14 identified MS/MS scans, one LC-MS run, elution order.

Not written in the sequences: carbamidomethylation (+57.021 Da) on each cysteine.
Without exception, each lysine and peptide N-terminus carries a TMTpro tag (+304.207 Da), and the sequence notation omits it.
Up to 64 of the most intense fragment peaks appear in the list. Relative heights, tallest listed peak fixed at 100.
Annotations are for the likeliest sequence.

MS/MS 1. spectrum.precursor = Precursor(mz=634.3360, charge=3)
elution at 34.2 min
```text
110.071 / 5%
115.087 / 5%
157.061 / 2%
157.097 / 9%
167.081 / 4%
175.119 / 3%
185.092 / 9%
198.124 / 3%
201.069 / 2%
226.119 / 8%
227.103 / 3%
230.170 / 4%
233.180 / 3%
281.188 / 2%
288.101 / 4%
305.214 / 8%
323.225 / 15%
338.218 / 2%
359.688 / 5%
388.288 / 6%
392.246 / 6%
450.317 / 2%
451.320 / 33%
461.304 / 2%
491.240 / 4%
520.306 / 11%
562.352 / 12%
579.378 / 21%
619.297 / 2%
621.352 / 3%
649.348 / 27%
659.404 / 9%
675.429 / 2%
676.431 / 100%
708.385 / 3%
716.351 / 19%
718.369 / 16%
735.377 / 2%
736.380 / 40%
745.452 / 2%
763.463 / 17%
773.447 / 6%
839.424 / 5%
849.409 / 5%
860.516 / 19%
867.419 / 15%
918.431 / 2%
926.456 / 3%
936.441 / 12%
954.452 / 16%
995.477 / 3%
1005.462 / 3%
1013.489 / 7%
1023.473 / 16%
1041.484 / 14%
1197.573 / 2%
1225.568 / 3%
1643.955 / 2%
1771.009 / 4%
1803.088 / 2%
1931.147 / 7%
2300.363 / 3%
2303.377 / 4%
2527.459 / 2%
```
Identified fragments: y1+ = 451.320, y2+ = 579.378, y3+ = 676.431, y4+ = 763.463, y5+ = 860.516, b1+ = 392.246, b2+ = 520.306, b3+ = 649.348, b4+ = 736.380, b5+ = 867.419, b6+ = 954.452, b7+ = 1041.484, b9+ = 1225.568, y2-NH3+ = 562.352, y3-NH3+ = 659.404, y4-H2O+ = 745.452, b4-H2O+ = 718.369, b5-H2O+ = 849.409, b6-H2O+ = 936.441, b7-H2O+ = 1023.473, a3+ = 621.352, a4+ = 708.385, a5+ = 839.424, a6+ = 926.456, a7+ = 1013.489, a9+ = 1197.573, SP-CO internal = 157.097, SP-H2O internal = 167.081, SP internal = 185.092, PQ-CO internal = 198.124, PQ internal = 226.119, cleaved tag = 305.214
Leading candidate: SQESMSSPSPQK - 99%

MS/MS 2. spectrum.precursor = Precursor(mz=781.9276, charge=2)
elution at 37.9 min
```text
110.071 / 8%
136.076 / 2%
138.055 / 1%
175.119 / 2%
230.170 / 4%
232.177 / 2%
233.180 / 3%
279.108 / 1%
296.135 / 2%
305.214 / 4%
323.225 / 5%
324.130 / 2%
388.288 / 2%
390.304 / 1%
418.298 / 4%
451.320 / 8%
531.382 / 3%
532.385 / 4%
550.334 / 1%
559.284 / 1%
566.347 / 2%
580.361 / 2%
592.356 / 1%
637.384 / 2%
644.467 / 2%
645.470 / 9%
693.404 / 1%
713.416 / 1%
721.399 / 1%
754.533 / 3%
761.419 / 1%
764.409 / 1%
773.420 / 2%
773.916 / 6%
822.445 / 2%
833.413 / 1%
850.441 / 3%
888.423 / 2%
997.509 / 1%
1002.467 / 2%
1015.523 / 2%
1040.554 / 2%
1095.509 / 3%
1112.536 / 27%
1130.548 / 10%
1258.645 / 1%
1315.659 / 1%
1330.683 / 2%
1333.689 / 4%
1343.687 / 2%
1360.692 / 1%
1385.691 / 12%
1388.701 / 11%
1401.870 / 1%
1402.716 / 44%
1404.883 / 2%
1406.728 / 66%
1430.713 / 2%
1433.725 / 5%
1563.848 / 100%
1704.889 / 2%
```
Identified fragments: y1+ = 451.320, y2+ = 566.347, y3+ = 713.416, b2+ = 592.356, b3+ = 721.399, b4+ = 850.441, b5+ = 997.509, b6+ = 1112.536, b4-NH3+ = 833.413, b6-NH3+ = 1095.509, a3+ = 693.404, a4+ = 822.445, parent-NH3++ = 773.420, cleaved tag = 305.214
Leading candidate: MREEFDK - 90%

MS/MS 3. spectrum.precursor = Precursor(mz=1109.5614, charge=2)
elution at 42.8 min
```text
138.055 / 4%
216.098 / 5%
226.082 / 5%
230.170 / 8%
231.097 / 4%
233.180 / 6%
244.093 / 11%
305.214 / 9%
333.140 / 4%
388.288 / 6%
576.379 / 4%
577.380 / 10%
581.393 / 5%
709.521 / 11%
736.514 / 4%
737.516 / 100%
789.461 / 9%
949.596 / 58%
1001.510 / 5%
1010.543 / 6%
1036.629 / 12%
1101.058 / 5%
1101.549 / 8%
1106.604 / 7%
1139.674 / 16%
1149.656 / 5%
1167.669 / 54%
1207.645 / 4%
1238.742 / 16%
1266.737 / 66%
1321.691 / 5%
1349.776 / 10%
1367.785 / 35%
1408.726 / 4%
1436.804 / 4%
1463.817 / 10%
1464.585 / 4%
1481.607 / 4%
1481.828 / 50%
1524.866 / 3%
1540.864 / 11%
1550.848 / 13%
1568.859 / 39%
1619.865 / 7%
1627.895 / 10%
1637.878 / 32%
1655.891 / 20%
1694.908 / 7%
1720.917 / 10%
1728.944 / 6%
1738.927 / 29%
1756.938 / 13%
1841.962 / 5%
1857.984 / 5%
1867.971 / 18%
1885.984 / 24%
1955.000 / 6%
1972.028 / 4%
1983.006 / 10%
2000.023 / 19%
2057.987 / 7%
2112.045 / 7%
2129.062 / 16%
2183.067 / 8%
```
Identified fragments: y3+ = 333.140, y14+ = 1481.607, b1+ = 737.516, b3+ = 949.596, b4+ = 1036.629, b5+ = 1167.669, b6+ = 1266.737, b7+ = 1367.785, b8+ = 1481.828, b9+ = 1568.859, b10+ = 1655.891, b11+ = 1756.938, b12+ = 1885.984, b13+ = 2000.023, b14+ = 2129.062, y14-NH3+ = 1464.585, b5-H2O+ = 1149.656, b7-H2O+ = 1349.776, b8-H2O+ = 1463.817, b9-H2O+ = 1550.848, b10-H2O+ = 1637.878, b11-H2O+ = 1738.927, b12-H2O+ = 1867.971, b13-NH3+ = 1983.006, b14-NH3+ = 2112.045, a1+ = 709.521, a5+ = 1139.674, a6+ = 1238.742, a9+ = 1540.864, a10+ = 1627.895, a11+ = 1728.944, a12+ = 1857.984, a13+ = 1972.028, TN internal = 216.098, EN-H2O internal = 226.082, TE internal = 231.097, EN internal = 244.093, cleaved tag = 305.214
Leading candidate: KPDSMVTNSSTENEA - 99%

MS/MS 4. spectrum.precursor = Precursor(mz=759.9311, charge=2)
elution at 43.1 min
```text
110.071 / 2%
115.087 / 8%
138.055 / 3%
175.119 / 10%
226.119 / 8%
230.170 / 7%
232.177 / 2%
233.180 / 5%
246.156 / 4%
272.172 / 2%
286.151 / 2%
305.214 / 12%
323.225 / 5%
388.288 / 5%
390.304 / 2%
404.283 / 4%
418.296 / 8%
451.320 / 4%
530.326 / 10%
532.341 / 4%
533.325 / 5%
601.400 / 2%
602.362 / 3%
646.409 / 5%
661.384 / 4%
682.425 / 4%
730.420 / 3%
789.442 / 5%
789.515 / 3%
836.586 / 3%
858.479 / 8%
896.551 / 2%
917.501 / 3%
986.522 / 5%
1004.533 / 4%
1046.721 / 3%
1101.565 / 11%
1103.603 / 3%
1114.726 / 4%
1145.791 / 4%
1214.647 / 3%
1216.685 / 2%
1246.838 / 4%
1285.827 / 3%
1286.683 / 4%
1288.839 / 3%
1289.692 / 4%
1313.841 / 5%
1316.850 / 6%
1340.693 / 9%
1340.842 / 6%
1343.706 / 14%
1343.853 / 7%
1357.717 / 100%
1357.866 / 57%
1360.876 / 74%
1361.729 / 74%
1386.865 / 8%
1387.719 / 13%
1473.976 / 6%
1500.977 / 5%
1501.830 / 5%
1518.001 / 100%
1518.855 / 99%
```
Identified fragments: y1+ = 175.119, y5+ = 602.362, y6+ = 730.420, y7+ = 858.479, y9+ = 1101.565, b1+ = 418.296, b2+ = 532.341, b3+ = 661.384, b4+ = 789.442, b5+ = 917.501, b6+ = 1004.533, b7+ = 1103.603, b8+ = 1216.685, y2-NH3+ = 286.151, b6-H2O+ = 986.522, a1+ = 390.304, parent+ = 1518.855, cleaved tag = 305.214
Leading candidate: LNEQQSVLQR - 90%

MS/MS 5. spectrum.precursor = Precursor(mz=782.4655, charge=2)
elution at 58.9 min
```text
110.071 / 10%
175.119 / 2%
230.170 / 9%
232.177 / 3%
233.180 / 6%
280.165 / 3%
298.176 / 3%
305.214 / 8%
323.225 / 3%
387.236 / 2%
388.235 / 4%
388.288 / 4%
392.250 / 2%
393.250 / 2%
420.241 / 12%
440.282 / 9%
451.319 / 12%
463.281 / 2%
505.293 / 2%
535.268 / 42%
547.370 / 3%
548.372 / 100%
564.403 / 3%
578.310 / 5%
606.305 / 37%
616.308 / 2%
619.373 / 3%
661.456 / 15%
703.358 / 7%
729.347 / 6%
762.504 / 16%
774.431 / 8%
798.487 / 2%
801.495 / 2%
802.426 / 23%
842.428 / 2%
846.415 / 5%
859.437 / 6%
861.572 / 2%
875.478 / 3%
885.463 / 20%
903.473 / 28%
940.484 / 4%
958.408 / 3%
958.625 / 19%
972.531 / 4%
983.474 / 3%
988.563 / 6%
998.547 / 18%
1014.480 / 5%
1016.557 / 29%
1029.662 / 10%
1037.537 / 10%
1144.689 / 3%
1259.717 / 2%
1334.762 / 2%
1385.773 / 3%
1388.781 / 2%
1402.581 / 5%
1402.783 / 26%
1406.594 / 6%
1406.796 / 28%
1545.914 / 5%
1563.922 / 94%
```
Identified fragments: y1+ = 451.319, y2+ = 548.372, y3+ = 661.456, y4+ = 762.504, y5+ = 861.572, y6+ = 958.625, y7+ = 1029.662, y8+ = 1144.689, b1+ = 420.241, b2+ = 535.268, b3+ = 606.305, b4+ = 703.358, b5+ = 802.426, b6+ = 903.473, b7+ = 1016.557, b6-H2O+ = 885.463, b7-H2O+ = 998.547, a1+ = 392.250, a3+ = 578.310, a5+ = 774.431, a6+ = 875.478, a7+ = 988.563, parent+ = 1563.922, PVT-H2O internal = 280.165, PVT internal = 298.176, cleaved tag = 305.214
Leading candidate: DDAPVTLPK - 99%

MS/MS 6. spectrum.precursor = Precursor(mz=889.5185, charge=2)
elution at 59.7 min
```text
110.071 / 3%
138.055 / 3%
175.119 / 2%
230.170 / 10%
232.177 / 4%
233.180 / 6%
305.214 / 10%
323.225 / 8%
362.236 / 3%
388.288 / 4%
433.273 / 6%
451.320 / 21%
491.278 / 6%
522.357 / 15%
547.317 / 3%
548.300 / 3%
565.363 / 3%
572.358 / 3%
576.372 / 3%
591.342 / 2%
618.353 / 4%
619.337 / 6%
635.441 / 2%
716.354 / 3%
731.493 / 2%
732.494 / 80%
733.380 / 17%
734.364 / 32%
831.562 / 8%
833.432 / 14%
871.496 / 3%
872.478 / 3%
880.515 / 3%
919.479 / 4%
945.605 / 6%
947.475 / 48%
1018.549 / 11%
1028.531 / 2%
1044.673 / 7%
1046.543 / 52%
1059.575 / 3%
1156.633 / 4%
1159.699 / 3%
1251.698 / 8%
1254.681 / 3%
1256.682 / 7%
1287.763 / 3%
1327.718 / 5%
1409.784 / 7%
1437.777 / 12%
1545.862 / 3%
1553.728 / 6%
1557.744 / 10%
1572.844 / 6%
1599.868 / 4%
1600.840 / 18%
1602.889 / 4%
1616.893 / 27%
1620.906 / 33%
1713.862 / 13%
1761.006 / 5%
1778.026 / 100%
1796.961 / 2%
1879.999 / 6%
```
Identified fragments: y1+ = 451.320, y2+ = 522.357, y3+ = 635.441, y4+ = 732.494, y5+ = 831.562, y6+ = 945.605, y7+ = 1044.673, y8+ = 1159.699, y10+ = 1287.763, b1+ = 362.236, b2+ = 491.278, b3+ = 548.300, b4+ = 619.337, b5+ = 734.364, b6+ = 833.432, b7+ = 947.475, b8+ = 1046.543, b10+ = 1256.682, b11+ = 1327.718, b5-H2O+ = 716.354, b8-H2O+ = 1028.531, a4+ = 591.342, a7+ = 919.479, a8+ = 1018.549, parent-H2O++ = 880.515, parent+ = 1778.026, cleaved tag = 305.214
Leading candidate: GEGADVNVPLAK - 99%

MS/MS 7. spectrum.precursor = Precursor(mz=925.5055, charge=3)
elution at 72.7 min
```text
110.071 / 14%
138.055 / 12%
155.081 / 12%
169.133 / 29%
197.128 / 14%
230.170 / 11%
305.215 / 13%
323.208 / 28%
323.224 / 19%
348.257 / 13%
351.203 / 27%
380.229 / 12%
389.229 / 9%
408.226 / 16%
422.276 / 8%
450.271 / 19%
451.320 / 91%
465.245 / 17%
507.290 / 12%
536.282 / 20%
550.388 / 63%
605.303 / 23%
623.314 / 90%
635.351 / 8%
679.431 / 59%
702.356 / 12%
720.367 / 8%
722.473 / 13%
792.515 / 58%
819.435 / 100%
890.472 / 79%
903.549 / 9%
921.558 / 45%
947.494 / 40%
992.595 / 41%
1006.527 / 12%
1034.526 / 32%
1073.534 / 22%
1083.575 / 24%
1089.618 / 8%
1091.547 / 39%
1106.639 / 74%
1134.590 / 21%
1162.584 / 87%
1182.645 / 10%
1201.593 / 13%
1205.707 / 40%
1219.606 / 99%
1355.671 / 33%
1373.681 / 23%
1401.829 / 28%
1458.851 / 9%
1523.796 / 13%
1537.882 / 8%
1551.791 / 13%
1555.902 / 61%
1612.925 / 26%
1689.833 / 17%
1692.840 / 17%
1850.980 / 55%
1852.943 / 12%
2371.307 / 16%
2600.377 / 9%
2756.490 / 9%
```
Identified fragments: y1+ = 451.320, y2+ = 550.388, y3+ = 679.431, y4+ = 792.515, y5+ = 921.558, y6+ = 992.595, y7+ = 1106.639, y8+ = 1205.707, y10+ = 1401.829, y11+ = 1458.851, y12+ = 1555.902, y13+ = 1612.925, b1+ = 465.245, b2+ = 536.282, b3+ = 623.314, b4+ = 720.367, b5+ = 819.435, b6+ = 890.472, b7+ = 947.494, b8+ = 1034.526, b9+ = 1091.547, b10+ = 1162.584, b11+ = 1219.606, b13+ = 1373.681, y5-H2O+ = 903.549, y7-NH3+ = 1089.618, y12-H2O+ = 1537.882, b3-H2O+ = 605.303, b4-H2O+ = 702.356, b9-H2O+ = 1073.534, b11-H2O+ = 1201.593, b13-H2O+ = 1355.671, b15-H2O+ = 1551.791, a8+ = 1006.527, a10+ = 1134.590, GP internal = 155.081, PV-CO internal = 169.133, PV internal = 197.128, PGPV internal = 351.203, PGPVV internal = 450.271, cleaved tag = 305.215
Leading candidate: CASPVAGSGAGPGPVVNAELEVK - 99%

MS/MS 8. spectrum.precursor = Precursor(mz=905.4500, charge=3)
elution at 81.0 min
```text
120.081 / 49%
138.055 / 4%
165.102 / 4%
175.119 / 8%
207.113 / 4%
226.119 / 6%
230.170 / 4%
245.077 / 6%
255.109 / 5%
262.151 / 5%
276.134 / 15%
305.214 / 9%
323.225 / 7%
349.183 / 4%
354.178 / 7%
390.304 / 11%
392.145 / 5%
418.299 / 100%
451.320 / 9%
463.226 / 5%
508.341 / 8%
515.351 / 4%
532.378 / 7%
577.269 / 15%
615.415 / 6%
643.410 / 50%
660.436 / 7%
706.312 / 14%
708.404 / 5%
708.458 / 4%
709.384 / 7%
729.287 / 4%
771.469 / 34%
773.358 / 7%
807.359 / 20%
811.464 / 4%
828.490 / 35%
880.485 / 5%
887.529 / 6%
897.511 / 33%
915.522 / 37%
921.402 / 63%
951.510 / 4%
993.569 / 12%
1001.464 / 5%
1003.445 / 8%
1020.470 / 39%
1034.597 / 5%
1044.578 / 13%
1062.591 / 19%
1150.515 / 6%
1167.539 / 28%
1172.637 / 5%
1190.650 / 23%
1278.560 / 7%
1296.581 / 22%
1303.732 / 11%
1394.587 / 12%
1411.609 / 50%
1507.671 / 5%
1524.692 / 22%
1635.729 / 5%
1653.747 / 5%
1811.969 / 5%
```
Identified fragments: y1+ = 175.119, y2+ = 262.151, y3+ = 349.183, y4+ = 463.226, y5+ = 577.269, y6+ = 706.312, y7+ = 807.359, y8+ = 921.402, y9+ = 1020.470, y10+ = 1167.539, y11+ = 1296.581, y12+ = 1411.609, y13+ = 1524.692, b1+ = 418.299, b2+ = 515.351, b3+ = 643.410, b4+ = 771.469, b5+ = 828.490, b6+ = 915.522, b7+ = 1062.591, b8+ = 1190.650, b9+ = 1303.732, y9-NH3+ = 1003.445, y10-NH3+ = 1150.515, y11-H2O+ = 1278.560, y12-NH3+ = 1394.587, y13-NH3+ = 1507.671, y14-NH3+ = 1635.729, b5-NH3+ = 811.464, b6-H2O+ = 897.511, b7-H2O+ = 1044.578, b8-H2O+ = 1172.637, a1+ = 390.304, a3+ = 615.415, a6+ = 887.529, a7+ = 1034.597, PQ internal = 226.119, DE internal = 245.077, FQ internal = 276.134, PQQ internal = 354.178, DEF internal = 392.145, F immonium = 120.081, cleaved tag = 305.214
Leading candidate: LPQQGSFQIDEFVNTENNSSR - 99%

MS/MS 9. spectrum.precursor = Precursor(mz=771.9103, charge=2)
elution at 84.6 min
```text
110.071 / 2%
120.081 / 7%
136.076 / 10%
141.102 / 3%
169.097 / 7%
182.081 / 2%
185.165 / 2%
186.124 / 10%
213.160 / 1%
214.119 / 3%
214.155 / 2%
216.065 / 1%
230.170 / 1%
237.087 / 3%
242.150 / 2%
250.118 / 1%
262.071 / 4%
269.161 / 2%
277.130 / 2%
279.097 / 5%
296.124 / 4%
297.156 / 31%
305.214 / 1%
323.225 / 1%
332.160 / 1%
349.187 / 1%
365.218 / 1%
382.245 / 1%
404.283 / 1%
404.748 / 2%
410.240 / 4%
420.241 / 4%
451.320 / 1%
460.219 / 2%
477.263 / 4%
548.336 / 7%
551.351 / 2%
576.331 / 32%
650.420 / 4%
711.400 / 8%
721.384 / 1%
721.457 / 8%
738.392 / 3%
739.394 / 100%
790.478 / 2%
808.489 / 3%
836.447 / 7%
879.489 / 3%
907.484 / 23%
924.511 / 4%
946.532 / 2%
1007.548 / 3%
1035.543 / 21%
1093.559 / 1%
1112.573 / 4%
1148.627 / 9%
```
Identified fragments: y1+ = 182.081, y2+ = 296.124, b1+ = 420.241, b2+ = 477.263, b3+ = 576.331, b4+ = 739.394, b5+ = 836.447, b6+ = 907.484, b7+ = 1035.543, b8+ = 1148.627, y2-NH3+ = 279.097, b4-H2O+ = 721.384, a3+ = 548.336, a4+ = 711.400, a6+ = 879.489, a7+ = 1007.548, PA-CO internal = 141.102, PA internal = 169.097, LV-CO internal = 185.165, VN-CO internal = 186.124, LV internal = 213.160, VN internal = 214.119, QL-CO internal = 214.155, QL internal = 242.150, PAQ internal = 297.156, YPA internal = 332.160, PAQL internal = 410.240, YPAQ internal = 460.219, Y immonium = 136.076, cleaved tag = 305.214
Leading candidate: DGVYPAQLVNY - 99%

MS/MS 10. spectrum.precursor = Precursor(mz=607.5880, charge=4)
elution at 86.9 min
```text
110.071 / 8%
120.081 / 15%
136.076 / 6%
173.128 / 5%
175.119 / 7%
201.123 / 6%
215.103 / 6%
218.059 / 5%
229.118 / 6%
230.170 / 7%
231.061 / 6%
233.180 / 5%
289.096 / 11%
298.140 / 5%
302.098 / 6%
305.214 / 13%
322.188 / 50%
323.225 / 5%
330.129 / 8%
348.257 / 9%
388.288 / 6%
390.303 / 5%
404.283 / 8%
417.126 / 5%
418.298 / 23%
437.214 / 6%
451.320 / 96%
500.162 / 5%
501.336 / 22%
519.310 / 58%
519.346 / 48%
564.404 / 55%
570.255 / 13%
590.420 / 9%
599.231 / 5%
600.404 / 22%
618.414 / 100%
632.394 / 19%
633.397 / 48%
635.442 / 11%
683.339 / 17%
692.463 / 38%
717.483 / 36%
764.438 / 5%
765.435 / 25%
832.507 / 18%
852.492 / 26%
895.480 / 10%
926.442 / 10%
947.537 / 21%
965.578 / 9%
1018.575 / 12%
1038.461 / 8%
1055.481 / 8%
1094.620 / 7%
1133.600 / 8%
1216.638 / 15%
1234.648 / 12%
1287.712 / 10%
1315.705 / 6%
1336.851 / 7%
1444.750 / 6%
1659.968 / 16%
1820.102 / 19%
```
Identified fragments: y1+ = 451.320, y2+ = 564.404, y3+ = 635.442, y4+ = 692.463, y5+ = 852.492, y6+ = 965.578, y7+ = 1094.620, b1+ = 418.298, b2+ = 519.346, b3+ = 618.414, b4+ = 717.483, b5+ = 832.507, b6+ = 947.537, b7+ = 1018.575, b8+ = 1133.600, b9+ = 1234.648, b2-H2O+ = 501.336, b3-H2O+ = 600.404, b9-H2O+ = 1216.638, b10-H2O+ = 1315.705, b11-H2O+ = 1444.750, a1+ = 390.303, a3+ = 590.420, TV-CO internal = 173.128, TV internal = 201.123, VD internal = 215.103, CG internal = 218.059, VE internal = 229.118, DD internal = 231.061, CGA internal = 289.096, DDA internal = 302.098, VDD internal = 330.129, DDAD internal = 417.126, cleaved tag = 305.214
Leading candidate: ITVVDDADTVELCGALK - 99%

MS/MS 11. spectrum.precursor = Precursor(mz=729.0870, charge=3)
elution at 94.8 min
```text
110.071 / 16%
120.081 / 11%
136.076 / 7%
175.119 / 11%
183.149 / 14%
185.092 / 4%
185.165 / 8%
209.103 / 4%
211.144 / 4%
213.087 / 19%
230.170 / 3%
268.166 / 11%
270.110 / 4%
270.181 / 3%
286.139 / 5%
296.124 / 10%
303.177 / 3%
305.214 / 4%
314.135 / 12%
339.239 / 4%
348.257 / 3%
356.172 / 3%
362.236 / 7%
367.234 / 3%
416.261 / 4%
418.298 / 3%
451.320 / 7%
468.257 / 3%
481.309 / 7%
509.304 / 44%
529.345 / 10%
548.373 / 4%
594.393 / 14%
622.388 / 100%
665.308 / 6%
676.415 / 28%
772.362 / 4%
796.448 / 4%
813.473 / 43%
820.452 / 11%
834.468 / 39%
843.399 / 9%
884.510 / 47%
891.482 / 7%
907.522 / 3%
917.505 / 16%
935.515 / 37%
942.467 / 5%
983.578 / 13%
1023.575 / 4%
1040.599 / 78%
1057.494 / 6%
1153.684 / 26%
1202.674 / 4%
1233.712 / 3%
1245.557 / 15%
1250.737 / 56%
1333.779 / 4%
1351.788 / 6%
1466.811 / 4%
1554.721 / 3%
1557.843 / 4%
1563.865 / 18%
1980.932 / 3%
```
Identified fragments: y1+ = 175.119, y2+ = 303.177, y3+ = 416.261, y4+ = 529.345, y5+ = 676.415, y6+ = 813.473, y7+ = 884.510, y8+ = 983.578, y9+ = 1040.599, y10+ = 1153.684, y11+ = 1250.737, y12+ = 1351.788, y13+ = 1466.811, y14+ = 1563.865, b1+ = 362.236, b2+ = 509.304, b3+ = 622.388, b5+ = 834.468, b6+ = 935.515, b9+ = 1202.674, y6-NH3+ = 796.448, y9-NH3+ = 1023.575, y11-NH3+ = 1233.712, y12-H2O+ = 1333.779, b6-H2O+ = 917.505, a2+ = 481.309, a3+ = 594.393, a6+ = 907.522, IP-CO internal = 183.149, PD-CO internal = 185.092, AH internal = 209.103, IP internal = 211.144, PD internal = 213.087, PIG internal = 268.166, IGV internal = 270.181, PDT-H2O internal = 296.124, PDT internal = 314.135, AHF internal = 356.172, PIGV internal = 367.234, H immonium = 110.071, F immonium = 120.081, cleaved tag = 305.214
Leading candidate: GFIPDTPIGVAHFLLQR - 99%

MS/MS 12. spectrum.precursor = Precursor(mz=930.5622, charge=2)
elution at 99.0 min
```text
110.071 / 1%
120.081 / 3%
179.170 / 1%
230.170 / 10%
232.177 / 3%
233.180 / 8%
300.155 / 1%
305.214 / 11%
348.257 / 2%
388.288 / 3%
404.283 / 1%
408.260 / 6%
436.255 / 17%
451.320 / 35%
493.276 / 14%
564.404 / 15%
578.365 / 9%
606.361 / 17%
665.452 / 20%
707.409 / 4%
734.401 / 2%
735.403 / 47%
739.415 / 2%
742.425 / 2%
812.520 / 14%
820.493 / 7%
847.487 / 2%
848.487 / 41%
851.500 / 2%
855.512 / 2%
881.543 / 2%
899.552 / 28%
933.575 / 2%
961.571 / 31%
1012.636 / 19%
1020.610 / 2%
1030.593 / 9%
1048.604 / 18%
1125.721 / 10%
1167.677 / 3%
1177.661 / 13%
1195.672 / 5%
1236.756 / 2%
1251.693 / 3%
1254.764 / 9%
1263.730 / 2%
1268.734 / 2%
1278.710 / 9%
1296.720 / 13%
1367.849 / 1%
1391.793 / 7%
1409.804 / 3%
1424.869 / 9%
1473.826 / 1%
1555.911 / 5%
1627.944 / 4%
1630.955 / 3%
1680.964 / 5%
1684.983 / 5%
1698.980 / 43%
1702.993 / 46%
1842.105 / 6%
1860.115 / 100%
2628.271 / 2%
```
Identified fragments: y1+ = 451.320, y2+ = 564.404, y3+ = 665.452, y4+ = 812.520, y5+ = 899.552, y6+ = 1012.636, y7+ = 1125.721, y8+ = 1254.764, y9+ = 1367.849, y10+ = 1424.869, b1+ = 436.255, b2+ = 493.276, b3+ = 606.361, b4+ = 735.403, b5+ = 848.487, b6+ = 961.571, b7+ = 1048.604, b8+ = 1195.672, b9+ = 1296.720, b10+ = 1409.804, y5-H2O+ = 881.543, y8-H2O+ = 1236.756, b7-H2O+ = 1030.593, b8-H2O+ = 1177.661, b9-H2O+ = 1278.710, b10-H2O+ = 1391.793, a1+ = 408.260, a3+ = 578.365, a4+ = 707.409, a5+ = 820.493, a6+ = 933.575, a7+ = 1020.610, a8+ = 1167.677, parent+ = 1860.115, GIE internal = 300.155, F immonium = 120.081, cleaved tag = 305.214
Leading candidate: MGIEILSFTIK - 99%

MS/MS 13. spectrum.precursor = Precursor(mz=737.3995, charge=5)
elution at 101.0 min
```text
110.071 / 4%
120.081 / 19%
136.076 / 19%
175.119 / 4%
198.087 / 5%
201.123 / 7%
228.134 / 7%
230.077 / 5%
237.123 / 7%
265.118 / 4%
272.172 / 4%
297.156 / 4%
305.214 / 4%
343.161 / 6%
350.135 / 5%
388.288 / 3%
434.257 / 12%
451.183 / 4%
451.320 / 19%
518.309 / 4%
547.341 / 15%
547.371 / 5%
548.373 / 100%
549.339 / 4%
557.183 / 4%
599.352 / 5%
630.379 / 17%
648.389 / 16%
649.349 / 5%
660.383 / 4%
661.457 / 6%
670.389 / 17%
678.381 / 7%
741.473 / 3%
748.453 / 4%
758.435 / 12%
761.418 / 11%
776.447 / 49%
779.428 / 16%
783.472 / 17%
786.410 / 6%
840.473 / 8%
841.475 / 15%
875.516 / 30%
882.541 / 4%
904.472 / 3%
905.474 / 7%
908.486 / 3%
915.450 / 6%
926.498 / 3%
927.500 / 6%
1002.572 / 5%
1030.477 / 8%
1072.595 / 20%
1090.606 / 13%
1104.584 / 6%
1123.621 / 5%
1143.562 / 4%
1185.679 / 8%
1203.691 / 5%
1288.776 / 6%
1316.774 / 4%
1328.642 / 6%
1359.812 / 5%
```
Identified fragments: y1+ = 451.320, y2+ = 548.373, y3+ = 661.457, b1+ = 434.257, b2+ = 547.341, b3+ = 648.389, b4+ = 776.447, b5+ = 875.516, b7+ = 1090.606, b8+ = 1203.691, b9+ = 1316.774, b3-H2O+ = 630.379, b4-H2O+ = 758.435, b7-H2O+ = 1072.595, b8-H2O+ = 1185.679, a4+ = 748.453, a9+ = 1288.776, SL internal = 201.123, QV internal = 228.134, ND internal = 230.077, TY-CO internal = 237.123, TY internal = 265.118, NDI internal = 343.161, YAD internal = 350.135, TYAD internal = 451.183, Y immonium = 136.076, cleaved tag = 305.214
Leading candidate: EITQVQSLIQDTNDINDITYADLNLPK - 90%

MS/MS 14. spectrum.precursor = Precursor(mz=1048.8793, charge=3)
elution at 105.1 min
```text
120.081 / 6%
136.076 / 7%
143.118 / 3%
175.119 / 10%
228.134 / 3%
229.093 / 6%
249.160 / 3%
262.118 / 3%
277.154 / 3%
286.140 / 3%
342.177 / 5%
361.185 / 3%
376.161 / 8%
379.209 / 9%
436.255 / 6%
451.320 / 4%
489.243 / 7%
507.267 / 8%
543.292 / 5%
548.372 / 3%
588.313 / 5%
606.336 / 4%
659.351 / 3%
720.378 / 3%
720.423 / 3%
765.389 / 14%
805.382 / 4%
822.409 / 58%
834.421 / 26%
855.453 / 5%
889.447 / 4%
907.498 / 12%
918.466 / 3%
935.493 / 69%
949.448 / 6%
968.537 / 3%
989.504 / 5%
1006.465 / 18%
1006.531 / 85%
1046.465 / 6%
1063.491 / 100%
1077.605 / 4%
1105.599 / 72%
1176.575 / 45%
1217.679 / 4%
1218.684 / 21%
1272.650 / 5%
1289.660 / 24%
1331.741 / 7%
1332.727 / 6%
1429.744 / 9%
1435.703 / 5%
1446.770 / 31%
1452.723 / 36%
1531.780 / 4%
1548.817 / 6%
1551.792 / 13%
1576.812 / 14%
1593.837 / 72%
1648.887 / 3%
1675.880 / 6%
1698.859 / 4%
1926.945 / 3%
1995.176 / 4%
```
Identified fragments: y1+ = 175.119, y3+ = 379.209, y4+ = 507.267, y5+ = 606.336, y6+ = 720.378, y7+ = 834.421, y8+ = 949.448, y9+ = 1006.465, y10+ = 1063.491, y11+ = 1176.575, y12+ = 1289.660, y13+ = 1452.723, y14+ = 1551.792, y15+ = 1698.859, y17+ = 1926.945, b1+ = 436.255, b4+ = 765.389, b5+ = 822.409, b6+ = 935.493, b7+ = 1006.531, b8+ = 1105.599, b9+ = 1218.684, b10+ = 1332.727, b11+ = 1446.770, b12+ = 1593.837, y10-NH3+ = 1046.465, y13-NH3+ = 1435.703, b5-NH3+ = 805.382, b6-NH3+ = 918.466, b7-NH3+ = 989.504, b11-NH3+ = 1429.744, b12-NH3+ = 1576.812, b13-NH3+ = 1675.880, a6+ = 907.498, a8+ = 1077.605, LN internal = 228.134, NN internal = 229.093, YL-CO internal = 249.160, NF internal = 262.118, YL internal = 277.154, LNN internal = 342.177, NFV internal = 361.185, NNF internal = 376.161, LNNF internal = 489.243, F immonium = 120.081, Y immonium = 136.076
Leading candidate: MSNQGIAVLNNFVYLIGGDNNVQGFR - 99%

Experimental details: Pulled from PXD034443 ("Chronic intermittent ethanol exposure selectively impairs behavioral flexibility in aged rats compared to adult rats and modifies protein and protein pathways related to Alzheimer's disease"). Sample: Rattus norvegicus. The proteins were cleaved with trypsin. Measured on Q Exactive HF.